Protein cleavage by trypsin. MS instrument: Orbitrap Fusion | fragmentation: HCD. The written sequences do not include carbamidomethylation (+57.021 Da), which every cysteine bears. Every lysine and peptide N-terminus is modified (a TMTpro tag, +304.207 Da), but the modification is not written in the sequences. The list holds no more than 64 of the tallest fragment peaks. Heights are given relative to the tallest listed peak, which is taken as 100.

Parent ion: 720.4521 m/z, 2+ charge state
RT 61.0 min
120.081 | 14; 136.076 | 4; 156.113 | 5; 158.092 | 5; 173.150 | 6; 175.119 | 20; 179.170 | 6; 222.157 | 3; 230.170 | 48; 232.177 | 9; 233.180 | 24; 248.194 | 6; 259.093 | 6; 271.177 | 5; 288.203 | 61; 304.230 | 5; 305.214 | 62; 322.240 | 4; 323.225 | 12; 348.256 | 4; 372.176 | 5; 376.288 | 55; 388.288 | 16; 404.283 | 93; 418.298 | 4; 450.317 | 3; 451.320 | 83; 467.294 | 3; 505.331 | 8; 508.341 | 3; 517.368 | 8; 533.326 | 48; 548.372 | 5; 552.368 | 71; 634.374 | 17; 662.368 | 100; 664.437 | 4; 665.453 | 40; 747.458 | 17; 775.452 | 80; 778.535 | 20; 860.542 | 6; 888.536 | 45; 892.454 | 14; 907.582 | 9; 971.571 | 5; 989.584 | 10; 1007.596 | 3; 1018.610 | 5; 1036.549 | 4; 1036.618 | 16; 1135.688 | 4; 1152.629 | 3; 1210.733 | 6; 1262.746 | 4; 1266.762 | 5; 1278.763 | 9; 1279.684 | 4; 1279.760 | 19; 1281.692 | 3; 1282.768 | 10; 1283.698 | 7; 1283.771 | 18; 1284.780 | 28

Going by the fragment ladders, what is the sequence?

Precursor m/z 720.4521 at 2+ works out to 1438.890 Da neutral mass.

y ladder as read from the C-terminus, with water plus a proton (19.018) as the base:
y1 451.320: +432.302 = K(+304.21)
y2 552.368: +101.048 = T
y3 665.453: +113.085 = L/I
y4 778.535: +113.082 = L/I
y5 907.582: +129.047 = E
y6 1036.618: +129.036 = E
Between the last y ion and the whole peptide (MH+): 403.28 = V with the terminal +304.21

From the N-terminus, the b series, with one proton (1.007) as its origin:
b1 404.283: +403.276 = V with the terminal +304.21
b2 533.326: +129.043 = E
b3 662.368: +129.042 = E
b4 775.452: +113.084 = L/I
b5 888.536: +113.084 = L/I
b6 989.584: +101.048 = T
What is left from the last b ion to MH+ less water: 432.30 = K(+304.21)

The peptide assignment is VEELLTK, for which the calculated mass is 1438.889 Da. The ladders do not distinguish L from I.

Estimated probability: 99%
Fragment assignments: 662.368 [b3], 404.283 [b1], 451.320 [y1], 775.452 [b4], 552.368 [y2], 305.214 [cleaved tag], 376.288 [a1], 533.326 [b2], 888.536 [b5], 665.453 [y3], 778.535 [y4], 747.458 [a4], 634.374 [a3], 1036.618 [y6], 989.584 [b6], 907.582 [y5], 505.331 [a2], 259.093 [internal EE], 860.542 [a5], 971.571 [b6-H2O], 1018.610 [y6-H2O], 372.176 [internal EEL]